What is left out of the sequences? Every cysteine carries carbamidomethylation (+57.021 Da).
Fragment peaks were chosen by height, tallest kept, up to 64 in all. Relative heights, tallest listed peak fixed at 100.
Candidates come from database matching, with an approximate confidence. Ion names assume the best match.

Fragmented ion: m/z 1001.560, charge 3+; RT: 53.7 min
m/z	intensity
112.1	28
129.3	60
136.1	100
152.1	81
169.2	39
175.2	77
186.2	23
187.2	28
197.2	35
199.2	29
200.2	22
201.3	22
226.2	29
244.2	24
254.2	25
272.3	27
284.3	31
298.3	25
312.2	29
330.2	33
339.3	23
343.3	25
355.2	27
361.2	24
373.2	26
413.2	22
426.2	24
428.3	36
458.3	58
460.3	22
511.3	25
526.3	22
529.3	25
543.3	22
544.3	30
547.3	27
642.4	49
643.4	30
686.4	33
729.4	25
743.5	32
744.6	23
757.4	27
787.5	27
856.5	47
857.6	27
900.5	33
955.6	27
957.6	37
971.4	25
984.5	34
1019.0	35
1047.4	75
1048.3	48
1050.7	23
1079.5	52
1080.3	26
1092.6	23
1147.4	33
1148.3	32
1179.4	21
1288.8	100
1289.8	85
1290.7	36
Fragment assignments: {"y1": 175.2, "y6": 642.4, "y7": 743.5, "y8": 856.5, "y9": 955.6, "y10": 1092.6, "y12": 1288.8, "y20^2": 1050.7, "y21^2": 1079.5, "y23^2": 1179.4, "b2": 187.2, "b6": 547.3, "b8-18": 729.4, "y3-18 or b4-18": 343.3, "y3 or b4": 361.2, "y8 13C": 857.6, "y12 13C": 1289.8}
Rank 1: VSSSEGVTVGPVLM[Oxidation]GVAKPVHVLTPIASVR [0.90]
Intensity explained: 31%
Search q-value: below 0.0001
Observed mass: 3001.658 Da

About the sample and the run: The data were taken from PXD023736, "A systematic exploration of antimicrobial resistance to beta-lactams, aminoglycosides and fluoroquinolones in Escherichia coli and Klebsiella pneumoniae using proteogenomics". The sample was prepared from Escherichia coli. Sample details: material: cell pellet; medium: Mueller-Hinton II broth; time: overnight culture. Proteolysis: trypsin. Mass spectrometer Orbitrap Fusion Lumos, fragmentation HCD. Expect fragment mass errors of up to 0.5 m/z.